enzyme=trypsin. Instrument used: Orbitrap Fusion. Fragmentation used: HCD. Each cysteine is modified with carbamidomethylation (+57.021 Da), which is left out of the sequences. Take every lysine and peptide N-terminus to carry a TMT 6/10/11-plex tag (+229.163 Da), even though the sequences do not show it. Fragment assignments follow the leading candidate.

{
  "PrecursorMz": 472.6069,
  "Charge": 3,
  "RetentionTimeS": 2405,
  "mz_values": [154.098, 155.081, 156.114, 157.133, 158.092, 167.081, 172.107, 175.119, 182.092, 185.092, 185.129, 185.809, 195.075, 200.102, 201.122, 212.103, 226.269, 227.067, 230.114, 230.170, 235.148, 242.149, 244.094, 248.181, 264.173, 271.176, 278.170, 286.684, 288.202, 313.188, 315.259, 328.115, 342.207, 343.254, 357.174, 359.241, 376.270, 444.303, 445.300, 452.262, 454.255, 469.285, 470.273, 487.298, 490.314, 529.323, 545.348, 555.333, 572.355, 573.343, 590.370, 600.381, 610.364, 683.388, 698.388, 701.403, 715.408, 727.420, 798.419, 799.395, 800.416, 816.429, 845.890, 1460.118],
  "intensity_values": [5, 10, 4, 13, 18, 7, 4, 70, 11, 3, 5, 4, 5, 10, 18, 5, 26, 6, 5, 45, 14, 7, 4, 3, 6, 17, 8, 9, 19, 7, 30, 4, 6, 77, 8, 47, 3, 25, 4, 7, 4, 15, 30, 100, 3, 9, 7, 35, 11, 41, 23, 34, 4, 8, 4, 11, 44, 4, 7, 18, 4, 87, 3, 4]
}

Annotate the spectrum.
175.119 (y1); 288.202 (y2); 359.241 (y3); 487.298 (y4); 600.381 (y5); 715.408 (y6); 343.254 (b1); 573.343 (b3); 701.403 (b4); 816.429 (b5); 158.092 (y1-NH3); 271.176 (y2-NH3); 469.285 (y4-H2O); 470.273 (y4-NH3); 698.388 (y6-NH3); 555.333 (b3-H2O); 683.388 (b4-H2O); 798.419 (b5-H2O); 799.395 (b5-NH3); 315.259 (a1); 444.303 (a2); 545.348 (a3); 157.133 (internal AL-CO); 172.107 (internal QA-CO); 185.129 (internal AL); 200.102 (internal QA); 212.103 (internal TQ-H2O); 230.114 (internal TQ); 242.149 (internal IQ); 244.094 (internal QD); 313.188 (internal IQA); 357.174 (internal QDI); 230.170 (cleaved tag)

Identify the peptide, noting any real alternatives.
IETQDIQALR (confident, 99%)

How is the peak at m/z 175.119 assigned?
At m/z 175.119: y1, corresponding to the last residue (R), charge 1+.

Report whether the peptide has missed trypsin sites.
No.